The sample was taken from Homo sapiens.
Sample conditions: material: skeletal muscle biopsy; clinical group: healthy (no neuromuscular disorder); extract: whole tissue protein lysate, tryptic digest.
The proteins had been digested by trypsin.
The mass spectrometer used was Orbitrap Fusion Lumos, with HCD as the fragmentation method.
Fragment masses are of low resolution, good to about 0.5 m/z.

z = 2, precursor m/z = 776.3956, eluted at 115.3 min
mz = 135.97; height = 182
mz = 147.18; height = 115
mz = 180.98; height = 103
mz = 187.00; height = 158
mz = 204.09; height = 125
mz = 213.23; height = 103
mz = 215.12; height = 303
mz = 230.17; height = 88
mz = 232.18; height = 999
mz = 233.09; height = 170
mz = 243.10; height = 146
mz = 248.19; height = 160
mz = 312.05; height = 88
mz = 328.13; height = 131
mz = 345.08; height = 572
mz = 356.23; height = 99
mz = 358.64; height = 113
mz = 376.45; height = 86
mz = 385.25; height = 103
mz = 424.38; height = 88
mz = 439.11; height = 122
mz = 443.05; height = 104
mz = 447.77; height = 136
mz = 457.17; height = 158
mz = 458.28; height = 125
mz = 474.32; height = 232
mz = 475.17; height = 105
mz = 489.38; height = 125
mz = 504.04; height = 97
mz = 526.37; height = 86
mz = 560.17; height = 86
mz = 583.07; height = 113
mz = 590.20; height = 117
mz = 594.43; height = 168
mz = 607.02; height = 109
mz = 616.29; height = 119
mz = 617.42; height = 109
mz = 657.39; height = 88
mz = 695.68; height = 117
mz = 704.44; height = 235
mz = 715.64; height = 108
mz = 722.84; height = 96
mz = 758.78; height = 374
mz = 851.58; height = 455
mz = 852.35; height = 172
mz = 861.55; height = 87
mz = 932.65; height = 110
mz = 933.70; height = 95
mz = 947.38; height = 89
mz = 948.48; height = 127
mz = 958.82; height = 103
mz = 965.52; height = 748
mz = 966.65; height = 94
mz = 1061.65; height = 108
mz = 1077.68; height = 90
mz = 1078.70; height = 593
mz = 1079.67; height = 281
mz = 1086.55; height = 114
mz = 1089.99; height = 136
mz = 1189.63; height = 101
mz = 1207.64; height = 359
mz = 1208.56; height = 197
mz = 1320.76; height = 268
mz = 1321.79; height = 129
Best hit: CQLEINFNTLQTK - 99%
Formula: C67H110N18O22S; Theoretical neutral mass: 1550.7763 Da; Error: +0.2 ppm; Matched intensity: 58%; Bond coverage: 9 of 12; Neutral mass: 1550.777 Da; Order not shown by the fragments: C1-Q2, N8-T9, L10-Q11
Ion assignments:
  147.18 y1
  204.09 a2
  215.12 b2-NH3
  230.17 y2-H2O
  232.18 b2
  248.19 y2
  328.13 b3-NH3
  345.08 b3
  457.17 b4-NH3
  474.32 b4
  489.38 y4
  704.44 y6
  851.58 y7
  948.48 y8-NH3
  965.52 y8
  966.65 y8 isotope
  1061.65 y9-NH3
  1078.70 y9
  1079.67 y9 isotope
  1189.63 y10-H2O
  1207.64 y10
  1208.56 y10 isotope
  1320.76 y11
  1321.79 y11 isotope